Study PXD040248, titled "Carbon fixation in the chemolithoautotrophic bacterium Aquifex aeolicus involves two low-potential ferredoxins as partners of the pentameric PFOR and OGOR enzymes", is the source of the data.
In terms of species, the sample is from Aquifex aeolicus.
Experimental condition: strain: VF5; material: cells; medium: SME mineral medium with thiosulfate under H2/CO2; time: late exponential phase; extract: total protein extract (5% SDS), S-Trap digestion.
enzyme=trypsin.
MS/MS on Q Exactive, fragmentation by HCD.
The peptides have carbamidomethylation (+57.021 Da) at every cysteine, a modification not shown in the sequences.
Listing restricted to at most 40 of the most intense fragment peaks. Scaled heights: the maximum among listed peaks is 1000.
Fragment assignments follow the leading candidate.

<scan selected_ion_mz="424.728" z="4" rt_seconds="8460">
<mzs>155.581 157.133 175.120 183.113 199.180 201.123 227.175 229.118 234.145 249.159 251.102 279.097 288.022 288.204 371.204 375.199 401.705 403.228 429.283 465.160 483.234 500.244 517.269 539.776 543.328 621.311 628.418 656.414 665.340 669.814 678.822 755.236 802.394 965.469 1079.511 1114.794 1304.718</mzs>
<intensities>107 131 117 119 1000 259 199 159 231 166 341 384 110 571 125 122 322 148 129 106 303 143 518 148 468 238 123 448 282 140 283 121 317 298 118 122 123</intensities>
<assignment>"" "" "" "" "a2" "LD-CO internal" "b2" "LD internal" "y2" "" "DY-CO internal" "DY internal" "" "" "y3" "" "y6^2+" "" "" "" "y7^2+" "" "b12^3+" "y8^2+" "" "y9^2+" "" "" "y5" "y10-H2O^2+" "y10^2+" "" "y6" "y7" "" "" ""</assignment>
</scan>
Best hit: LILDYLYHFFHSK
Estimated probability: 99%
Formula: C85H118N18O19 | Calculated monoisotopic mass: 1694.8821 Da | Share of listed intensity explained: 61% | From protein: Ferritin/DPS domain-containing protein (aq_331, O66666) | Residues: 167-179 | Neutral mass: 1694.883 Da | Residues whose order the peaks leave open: none